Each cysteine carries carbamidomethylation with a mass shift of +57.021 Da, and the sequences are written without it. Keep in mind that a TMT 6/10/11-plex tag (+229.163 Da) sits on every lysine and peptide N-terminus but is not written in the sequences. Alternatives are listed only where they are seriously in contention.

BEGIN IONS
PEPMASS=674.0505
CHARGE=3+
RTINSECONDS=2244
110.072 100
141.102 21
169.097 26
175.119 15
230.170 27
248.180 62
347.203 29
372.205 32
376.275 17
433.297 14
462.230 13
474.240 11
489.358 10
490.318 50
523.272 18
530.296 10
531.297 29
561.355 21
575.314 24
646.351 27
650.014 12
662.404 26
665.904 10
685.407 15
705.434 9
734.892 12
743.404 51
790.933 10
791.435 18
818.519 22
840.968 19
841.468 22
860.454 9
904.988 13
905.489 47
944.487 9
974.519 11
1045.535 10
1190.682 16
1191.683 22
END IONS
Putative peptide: DVQISGDTITVTAGGK
Probability correct: 99%
Error: +2.1 ppm
Intensity explained: 23%
Protein's organism: Oceanidesulfovibrio marinus
Annotation:
230.17  tag ion
376.28  y1
433.30  y2
490.32  y3
561.36  y4
662.40  y5
685.41  b4
944.49  b7
1045.54  b8
1191.68  y10
Further peaks fit a co-eluting peptide: SVDLSELK/2 at m/z 674.91, with y2 489.36, b3 531.30, y4 705.43, y5 818.52, b6 860.45

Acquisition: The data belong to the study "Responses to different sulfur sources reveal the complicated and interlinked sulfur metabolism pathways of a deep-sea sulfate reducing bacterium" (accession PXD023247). The sample was taken from Oceanidesulfovibrio marinus. Digestion of the proteins employed trypsin. Instrument and fragmentation method: Q Exactive Plus, HCD.